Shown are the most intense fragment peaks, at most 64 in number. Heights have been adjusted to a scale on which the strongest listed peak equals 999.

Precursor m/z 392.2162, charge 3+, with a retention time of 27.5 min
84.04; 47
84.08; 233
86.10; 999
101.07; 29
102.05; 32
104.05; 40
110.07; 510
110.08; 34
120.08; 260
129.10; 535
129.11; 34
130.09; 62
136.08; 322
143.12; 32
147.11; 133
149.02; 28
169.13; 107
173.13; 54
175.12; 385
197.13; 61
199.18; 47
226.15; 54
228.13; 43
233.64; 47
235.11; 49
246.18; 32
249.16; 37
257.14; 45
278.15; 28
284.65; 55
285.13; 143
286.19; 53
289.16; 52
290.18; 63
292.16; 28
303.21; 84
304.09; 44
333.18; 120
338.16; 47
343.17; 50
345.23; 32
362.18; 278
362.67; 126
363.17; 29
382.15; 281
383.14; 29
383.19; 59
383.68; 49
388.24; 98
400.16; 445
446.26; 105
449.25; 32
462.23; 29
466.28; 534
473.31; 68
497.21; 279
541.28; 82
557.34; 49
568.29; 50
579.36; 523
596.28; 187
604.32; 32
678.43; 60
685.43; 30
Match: HFDPVIYKR
Estimated probability: 99%
Precursor mass error: -2.3 ppm
Identified fragments: 84.08 imm(K-NH3), 86.10 imm(L/I), 110.07 imm(H), 120.08 imm(F), 129.11 imm(R), 136.08 imm(Y), 169.13 internal PV-CO, 175.12 y1, 197.13 internal PV, 233.64 y3++, 257.14 a2, 285.13 b2, 286.19 y2-NH3, 290.18 y4++, 292.16 internal YK, 303.21 y2, 382.15 b3-H2O, 388.24 y6++, 400.16 b3, 449.25 y3-NH3, 466.28 y3, 497.21 b4, 568.29 a5, 579.36 y4, 596.28 b5, 678.43 y5

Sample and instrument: Taxonomy: Maribacter sp. MAR_2009_72. The study asks how particle-associated Maribacter strains degrade laminarin without a canonical polysaccharide utilization locus. Maribacter sp. MAR_2009_72 was grown on limiting casamino acids alone or with added laminarin, glucose or galactose, in triplicate cultures, and whole-cell proteomes were compared. Experimental condition: strain: MAR_2009_72 (DSM 29384); material: cells; medium: HaHa_100V with 0.3 g/L casamino acids; treatment: galactose; dose: 2 g/L; time: harvest at OD600 0.25. The proteins underwent trypsin digestion. Acquired on Q Exactive HF with HCD.